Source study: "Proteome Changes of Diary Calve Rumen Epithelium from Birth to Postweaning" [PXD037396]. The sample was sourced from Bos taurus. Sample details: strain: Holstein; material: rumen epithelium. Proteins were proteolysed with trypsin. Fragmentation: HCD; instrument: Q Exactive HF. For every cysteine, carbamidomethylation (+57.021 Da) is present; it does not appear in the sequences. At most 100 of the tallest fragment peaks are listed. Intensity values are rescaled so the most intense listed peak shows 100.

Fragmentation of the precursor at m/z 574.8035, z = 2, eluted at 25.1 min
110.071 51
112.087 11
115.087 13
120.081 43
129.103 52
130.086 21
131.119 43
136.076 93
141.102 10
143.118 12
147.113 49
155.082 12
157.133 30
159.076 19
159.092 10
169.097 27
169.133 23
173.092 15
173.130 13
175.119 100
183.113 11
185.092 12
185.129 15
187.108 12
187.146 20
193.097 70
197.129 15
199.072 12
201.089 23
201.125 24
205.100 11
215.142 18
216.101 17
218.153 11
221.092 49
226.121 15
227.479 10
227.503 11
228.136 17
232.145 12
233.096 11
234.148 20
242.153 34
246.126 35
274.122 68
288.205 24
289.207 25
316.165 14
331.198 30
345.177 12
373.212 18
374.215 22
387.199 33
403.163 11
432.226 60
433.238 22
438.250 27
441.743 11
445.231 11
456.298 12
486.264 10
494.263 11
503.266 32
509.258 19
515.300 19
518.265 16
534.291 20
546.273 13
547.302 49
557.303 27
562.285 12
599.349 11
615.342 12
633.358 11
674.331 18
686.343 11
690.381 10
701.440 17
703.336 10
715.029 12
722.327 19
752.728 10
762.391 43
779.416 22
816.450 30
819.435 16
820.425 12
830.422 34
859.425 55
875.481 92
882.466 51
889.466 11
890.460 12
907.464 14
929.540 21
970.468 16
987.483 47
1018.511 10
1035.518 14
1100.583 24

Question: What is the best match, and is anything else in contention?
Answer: LCIEVTAQSK (secure)

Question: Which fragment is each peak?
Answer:
* 875.481 = y8
* 274.122 = b2
* 129.103 = y1-H2O
* 147.113 = y1
* 762.391 = y7
* 246.126 = a2
* 387.199 = b3
* 438.250 = y8(2+)
* 433.238 = y4
* 130.086 = y1-NH3
* 534.291 = y5
* 234.148 = y2
* 509.258 = y9-H2O(2+)
* 518.265 = y9(2+)
* 1035.518 = y9
* 615.342 = y6-H2O
* 345.177 = y3-NH3
* 403.163 = internal CIE
* 633.358 = y6

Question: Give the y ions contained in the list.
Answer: y1, y2, y4, y5, y6, y7, y8 and y9.

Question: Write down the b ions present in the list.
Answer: b2 and b3.

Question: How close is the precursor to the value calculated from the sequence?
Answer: That is an error of +1.5 ppm, since the calculated m/z is 574.8026.